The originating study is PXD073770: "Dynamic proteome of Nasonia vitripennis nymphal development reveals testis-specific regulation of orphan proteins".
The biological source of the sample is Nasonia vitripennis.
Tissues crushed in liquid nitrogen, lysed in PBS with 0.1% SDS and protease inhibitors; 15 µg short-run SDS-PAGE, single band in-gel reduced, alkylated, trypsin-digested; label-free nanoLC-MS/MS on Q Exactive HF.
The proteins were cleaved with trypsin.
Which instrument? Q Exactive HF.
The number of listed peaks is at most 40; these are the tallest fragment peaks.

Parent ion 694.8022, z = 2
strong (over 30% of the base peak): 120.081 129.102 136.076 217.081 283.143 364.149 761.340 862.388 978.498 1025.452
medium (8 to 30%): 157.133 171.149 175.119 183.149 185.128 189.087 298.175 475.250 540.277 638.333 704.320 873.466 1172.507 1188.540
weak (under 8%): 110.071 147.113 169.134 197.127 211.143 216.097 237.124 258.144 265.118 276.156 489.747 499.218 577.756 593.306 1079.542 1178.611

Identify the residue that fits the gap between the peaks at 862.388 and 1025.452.
The spacing of 163.064 matches tyrosine (Y), whose residue mass is 163.063.

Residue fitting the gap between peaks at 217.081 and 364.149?
Spacing 147.068 -> phenylalanine (F), residue mass 147.068.

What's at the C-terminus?
Lysine, i.e. K.

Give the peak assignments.
147.11 [y1], 276.16 [y2], 475.25 [y5], 704.32 [y8], 761.34 [y9], 862.39 [y10], 1025.45 [y11], 217.08 [b2], 364.15 [b3], 129.10 [y1-H2O], 258.14 [y2-H2O], 577.76 [y12-H2O^2], 189.09 [a2], 216.10 [TGG internal], 237.12 [YT-CO internal], 265.12 [YT internal], 120.08 [immonium F], 136.08 [immonium Y]

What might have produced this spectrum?
TDFYTGGGDGAAEK, secure

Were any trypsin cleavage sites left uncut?
Missed sites: 0.